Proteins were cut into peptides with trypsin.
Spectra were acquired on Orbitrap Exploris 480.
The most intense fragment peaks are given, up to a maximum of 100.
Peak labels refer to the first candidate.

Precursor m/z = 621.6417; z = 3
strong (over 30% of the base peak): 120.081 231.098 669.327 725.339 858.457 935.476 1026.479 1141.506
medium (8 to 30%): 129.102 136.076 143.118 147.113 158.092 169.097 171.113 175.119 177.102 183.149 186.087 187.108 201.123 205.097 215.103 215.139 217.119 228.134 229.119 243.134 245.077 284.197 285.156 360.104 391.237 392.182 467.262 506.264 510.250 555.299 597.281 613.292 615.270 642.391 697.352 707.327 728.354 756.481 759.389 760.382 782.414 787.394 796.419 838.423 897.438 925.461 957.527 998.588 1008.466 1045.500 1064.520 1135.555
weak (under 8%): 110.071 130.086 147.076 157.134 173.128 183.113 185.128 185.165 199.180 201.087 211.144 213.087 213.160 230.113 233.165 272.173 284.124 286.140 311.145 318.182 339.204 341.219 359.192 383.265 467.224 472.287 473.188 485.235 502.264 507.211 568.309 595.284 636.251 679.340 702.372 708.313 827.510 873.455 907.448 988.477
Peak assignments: y1 +R 175.119, y4 +GFM 510.250, y5 +S 597.281, y6 +Q 725.339, y7 +L 838.423, y8 +P 935.476, y9 +E 1064.520, y10 +A 1135.555, b2 +NA 186.087, b3 +V 285.156, b6 +DSQ 615.270, b7 +L 728.354, y6-H2O 707.327, y6-NH3 708.313, b10-NH3 1008.466, a2 158.092, internal AVD 286.140, internal PLQ 339.204, imm(F) 120.081
ID: NAVDSQLAEPLQSGFMR 99%
Modified residues: none
Formula: C79H127N23O27S
Calculated monoisotopic mass: 1861.8992 Da
Matched intensity: 27%
Cleavages seen: 11 of 16
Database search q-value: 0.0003
Stretches of unproven order: N1-A2, D4-Q6, G14-M16
Further peaks fit a co-eluting peptide: VDEDLYDLMK, 2+, precursor 620.79. Ions: y1 147.113, b2 215.103, y3 391.237, y4 506.264, y5 669.327, y6 782.414, y7 897.438, y8 1026.479, y9 1141.506